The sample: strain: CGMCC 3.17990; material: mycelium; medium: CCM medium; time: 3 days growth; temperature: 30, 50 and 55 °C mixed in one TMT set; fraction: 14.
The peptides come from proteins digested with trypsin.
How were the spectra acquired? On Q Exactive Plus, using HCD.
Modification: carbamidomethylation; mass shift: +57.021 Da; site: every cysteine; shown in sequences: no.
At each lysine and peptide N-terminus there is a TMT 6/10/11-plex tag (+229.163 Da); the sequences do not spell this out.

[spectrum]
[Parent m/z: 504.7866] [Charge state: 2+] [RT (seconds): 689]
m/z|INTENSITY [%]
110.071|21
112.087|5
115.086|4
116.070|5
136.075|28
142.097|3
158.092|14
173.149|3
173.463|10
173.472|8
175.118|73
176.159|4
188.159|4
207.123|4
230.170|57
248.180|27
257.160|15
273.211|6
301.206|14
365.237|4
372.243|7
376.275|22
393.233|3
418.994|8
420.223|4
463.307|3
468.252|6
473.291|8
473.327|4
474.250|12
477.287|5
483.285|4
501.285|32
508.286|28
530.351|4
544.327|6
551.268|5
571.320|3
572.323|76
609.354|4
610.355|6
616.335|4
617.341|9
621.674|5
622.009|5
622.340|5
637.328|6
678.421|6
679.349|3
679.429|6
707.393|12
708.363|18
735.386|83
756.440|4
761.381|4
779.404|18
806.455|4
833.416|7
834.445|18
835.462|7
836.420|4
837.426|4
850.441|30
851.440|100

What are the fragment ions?
175.118 y(1) +R, 508.286 y(4) +AYV, 637.328 y(5) +E, 708.363 y(6) +A, 301.206 b(1) +A, 372.243 b(2) +A, 501.285 b(3) +E, 572.323 b(4) +A, 735.386 b(5) +Y, 834.445 b(6) +V, 158.092 y(1)-NH3, 257.160 y(2)-NH3, 420.223 y(3)-NH3, 273.211 a(1), 473.291 a(3), 544.327 a(4), 707.393 a(5), 806.455 a(6), 112.087 immonium R-NH3, 136.075 immonium Y, 230.170 cleaved tag

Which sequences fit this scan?
1. AAEAYVR (99%)

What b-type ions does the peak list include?
b1, b2, b3, b4, b5 and b6.

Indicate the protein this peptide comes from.
Hydrolase-like protein (CTHT_0016580, G0S2A8, Chaetomium thermophilum), residues 631 to 637.

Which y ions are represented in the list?
y1, y4, y5 and y6.